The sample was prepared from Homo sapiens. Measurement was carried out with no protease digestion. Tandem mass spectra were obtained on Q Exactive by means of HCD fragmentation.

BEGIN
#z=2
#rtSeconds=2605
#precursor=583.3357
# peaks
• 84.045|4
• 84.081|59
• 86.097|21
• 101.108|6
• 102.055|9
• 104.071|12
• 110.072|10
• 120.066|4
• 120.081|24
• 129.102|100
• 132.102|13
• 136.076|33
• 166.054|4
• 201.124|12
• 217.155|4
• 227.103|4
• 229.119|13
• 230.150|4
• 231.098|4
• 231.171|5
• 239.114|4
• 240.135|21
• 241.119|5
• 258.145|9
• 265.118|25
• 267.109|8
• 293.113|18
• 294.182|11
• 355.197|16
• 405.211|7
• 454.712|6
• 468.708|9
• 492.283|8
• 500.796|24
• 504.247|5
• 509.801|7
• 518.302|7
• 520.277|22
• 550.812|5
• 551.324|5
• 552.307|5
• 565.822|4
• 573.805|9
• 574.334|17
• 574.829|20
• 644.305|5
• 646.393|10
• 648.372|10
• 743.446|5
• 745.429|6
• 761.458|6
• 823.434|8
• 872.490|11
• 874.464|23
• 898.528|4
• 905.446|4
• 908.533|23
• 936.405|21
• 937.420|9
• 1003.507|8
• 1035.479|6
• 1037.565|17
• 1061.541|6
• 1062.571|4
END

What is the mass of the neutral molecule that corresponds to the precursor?
1164.657 Da, i.e. (m/z − 1.00728) × 2.

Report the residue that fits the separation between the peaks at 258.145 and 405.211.
Gap of 147.066 observed, consistent with residue mass 147.068 for phenylalanine (F).

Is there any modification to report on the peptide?
No reportable modification.

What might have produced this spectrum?
KEFLKPEKF, very high

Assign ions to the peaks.
y2 +KF 294.182
y4 +PE 520.277
y5 +K 648.372
y6 +L 761.458
y7 +F 908.533
y8 +E 1037.565
b2 +KE 258.145
b3 +F 405.211
b4 +L 518.302
b5 +K 646.393
b6 +P 743.446
b7 +E 872.490
b8^2 +K 500.796
b2-H2O 240.135
b2-NH3 241.119
b8-NH3^2 492.283
a1 101.108
a2 230.150
prec-H2O^2 574.334
prec-NH3^2 574.829
internal KPE 355.197
E-H2O immonium 84.045
K-NH3 immonium 84.081
L/I immonium 86.097
E immonium 102.055
F immonium 120.081
Another precursor seems to contribute: YEETRQEVL, 2+, precursor 583.79. Ions: y1 132.102, y2 231.171, b2 293.113, y7 874.464, b7 936.405, y8 1003.507, b8 1035.479